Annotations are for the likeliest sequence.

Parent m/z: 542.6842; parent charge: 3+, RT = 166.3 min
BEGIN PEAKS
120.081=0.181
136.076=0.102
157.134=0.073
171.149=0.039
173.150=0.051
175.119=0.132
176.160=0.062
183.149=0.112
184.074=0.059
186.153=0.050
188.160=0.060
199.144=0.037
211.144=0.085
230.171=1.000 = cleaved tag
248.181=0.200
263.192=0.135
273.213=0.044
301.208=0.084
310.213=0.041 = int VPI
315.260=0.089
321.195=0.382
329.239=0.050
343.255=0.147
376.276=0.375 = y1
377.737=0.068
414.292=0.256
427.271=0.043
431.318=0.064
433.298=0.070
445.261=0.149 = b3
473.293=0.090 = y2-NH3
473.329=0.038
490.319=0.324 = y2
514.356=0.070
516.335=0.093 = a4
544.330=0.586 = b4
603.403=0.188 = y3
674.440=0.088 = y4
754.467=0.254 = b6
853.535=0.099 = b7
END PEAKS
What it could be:
1. [TMT6plex]-SAGVPIVVAINK[TMT6plex] (prob. 0.99)
PTMs: a TMT 6/10/11-plex tag on the N-terminus and a TMT 6/10/11-plex tag on K12; Monoisotopic mass: 1625.0282 Da; Mass error: +1.6 ppm; Bond coverage: 8 of 11; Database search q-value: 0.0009; Residues the ladder does not order: S1-G3, P5-I6

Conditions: Proteins were subjected to digestion with trypsin. Data were collected with HCD fragmentation on Q Exactive HF.